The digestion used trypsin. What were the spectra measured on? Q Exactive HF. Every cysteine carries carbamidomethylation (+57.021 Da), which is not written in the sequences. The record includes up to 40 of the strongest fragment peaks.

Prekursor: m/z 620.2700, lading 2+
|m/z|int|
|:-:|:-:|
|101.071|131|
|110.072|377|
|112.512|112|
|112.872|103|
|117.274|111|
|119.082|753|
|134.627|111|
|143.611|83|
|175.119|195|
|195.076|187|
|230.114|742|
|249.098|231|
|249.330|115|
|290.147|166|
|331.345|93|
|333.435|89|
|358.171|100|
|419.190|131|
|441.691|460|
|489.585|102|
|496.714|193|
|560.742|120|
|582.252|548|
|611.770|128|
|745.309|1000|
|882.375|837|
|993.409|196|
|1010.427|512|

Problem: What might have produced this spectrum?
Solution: TQQHYYERD
Conf.: 99%

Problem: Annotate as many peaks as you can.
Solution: y2 290.147, y3 419.190, y4 582.252, y5 745.309, y6 882.375, y6^2 441.691, y7 1010.427, b2 230.114, b3 358.171, y7-NH3 993.409, y7-H2O^2 496.714, y8-H2O^2 560.742, imm. Q 101.071, imm. H 110.072

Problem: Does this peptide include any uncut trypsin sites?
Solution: 1 missed, following R8.

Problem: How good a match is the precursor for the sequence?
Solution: Error in ppm: -5.0 (calculated m/z 620.2731).

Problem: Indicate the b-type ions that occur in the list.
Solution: b2 and b3.

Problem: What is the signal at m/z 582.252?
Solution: That's y4 at m/z 582.252, in other words the last 4 residues (YERD), charge 1+.